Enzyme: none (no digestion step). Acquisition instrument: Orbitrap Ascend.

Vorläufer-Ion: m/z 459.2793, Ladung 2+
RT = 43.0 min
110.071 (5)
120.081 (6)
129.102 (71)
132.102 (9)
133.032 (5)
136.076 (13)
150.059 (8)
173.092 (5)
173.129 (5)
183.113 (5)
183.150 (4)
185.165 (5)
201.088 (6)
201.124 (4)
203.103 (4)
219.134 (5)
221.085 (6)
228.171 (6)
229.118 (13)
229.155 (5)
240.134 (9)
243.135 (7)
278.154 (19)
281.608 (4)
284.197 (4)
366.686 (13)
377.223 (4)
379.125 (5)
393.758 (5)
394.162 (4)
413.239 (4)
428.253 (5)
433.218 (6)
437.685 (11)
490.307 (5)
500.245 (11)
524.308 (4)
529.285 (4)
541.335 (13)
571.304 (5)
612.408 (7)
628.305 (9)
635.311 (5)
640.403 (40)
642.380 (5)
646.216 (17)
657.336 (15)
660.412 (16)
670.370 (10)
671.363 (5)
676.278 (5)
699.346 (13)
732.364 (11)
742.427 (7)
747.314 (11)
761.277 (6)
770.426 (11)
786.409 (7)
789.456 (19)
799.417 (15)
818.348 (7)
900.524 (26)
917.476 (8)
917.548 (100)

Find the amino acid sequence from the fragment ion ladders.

With a charge of 2+, the precursor at m/z 459.2793 amounts to 916.544 Da as a neutral molecule.

y series from the C-terminal end, starting value H2O + H+ (19.018):
y1 150.059: +131.041 = M
y2 278.154: +128.095 = K
y3 377.223: +99.069 = V
y4 490.307: +113.084 = L/I
y6 660.412: +170.105 = a gap consistent with A + V, or G + L/I
y7 789.456: +129.044 = E
Intact peptide (MH+) less the final y ion: 128.10 = K

b ions in order from the N-terminus, measured from a proton (1.007):
b 428.253: +427.246 = a stretch of undetermined residues
b 541.335: +113.082 = L/I
b 640.403: +99.068 = V
The last b ion falls 259.14 short of MH+ minus water, which corresponds to a gap consistent with K + M

So far the sequence reads KE(170.105 Da)LVKM, with masses in place of the unread parts. Any L could be I.

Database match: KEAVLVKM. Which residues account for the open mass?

170.105 Da is AV, whose residues add up to 170.106.
Calculated mass 916.542 Da; observed 916.544 Da.

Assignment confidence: secure, 99%
Explained peaks: p at 917.55, b6 at 640.40, y2 at 278.15, y7 at 789.46, y6 at 660.41, b5 at 541.34, b2-H2O at 240.13, y1 at 150.06, a6 at 612.41, b4 at 428.25, y4 at 490.31, y3 at 377.22, EAVL internal at 413.24, AVL internal at 284.20, b5-NH3 at 524.31